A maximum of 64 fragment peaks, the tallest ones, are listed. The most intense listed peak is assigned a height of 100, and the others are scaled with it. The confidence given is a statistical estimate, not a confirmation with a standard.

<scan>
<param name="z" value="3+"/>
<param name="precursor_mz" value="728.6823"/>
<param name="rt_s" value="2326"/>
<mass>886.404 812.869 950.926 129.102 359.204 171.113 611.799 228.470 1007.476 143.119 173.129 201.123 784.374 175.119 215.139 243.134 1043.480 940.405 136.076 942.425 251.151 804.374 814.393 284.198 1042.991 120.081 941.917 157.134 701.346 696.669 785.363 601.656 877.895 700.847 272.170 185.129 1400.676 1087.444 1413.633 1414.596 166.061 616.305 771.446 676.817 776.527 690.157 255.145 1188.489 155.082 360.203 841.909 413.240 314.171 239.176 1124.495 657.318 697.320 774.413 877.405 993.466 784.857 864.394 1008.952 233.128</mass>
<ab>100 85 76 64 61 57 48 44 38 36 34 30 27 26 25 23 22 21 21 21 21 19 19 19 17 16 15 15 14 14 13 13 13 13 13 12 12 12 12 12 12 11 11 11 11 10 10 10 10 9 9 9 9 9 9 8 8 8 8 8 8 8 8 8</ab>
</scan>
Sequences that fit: {"VALEFGSEEPRHSEAADSPR": 0.99}
Mods: none
Chemical formula: C92H142N28O34
Theoretical neutral mass: 2183.0243 Da
Precursor mass error: +0.3 ppm
Cleavages seen: 10 of 19
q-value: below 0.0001
Observed mass: 2183.025 Da
Order not shown by the fragments: G6-E9, P10-E14, A15-D17
Ions assigned: {"imm(F)": 120.081, "a2": 143.119, "internal AL-28": 157.134, "b2": 171.113, "y1": 175.119, "internal AL": 185.129, "internal LE-28": 215.139, "internal LE": 243.134, "y2-17": 255.145, "y2": 272.170, "b3": 284.198, "internal ALE": 314.171, "y3": 359.204, "b4": 413.240, "y11^2": 611.799, "y6": 616.305, "y15^2": 812.869, "y16-18^2": 877.405, "y16-17^2": 877.895, "y16^2": 886.404, "y17-18^2": 941.917, "y17-18^2 isotope": 942.425, "y17^2": 950.926, "y18^2": 1007.476, "y19^2": 1042.991}

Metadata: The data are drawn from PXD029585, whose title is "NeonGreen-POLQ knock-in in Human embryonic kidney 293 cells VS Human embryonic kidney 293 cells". Origin (species): Homo sapiens. Conditions of this sample: strain: HEK-293T; material: nuclear extract; extract: mNeonGreen-Trap immunoprecipitation. Proteins were subjected to digestion with trypsin. Instrument: Orbitrap Exploris 480 (fragmentation by HCD).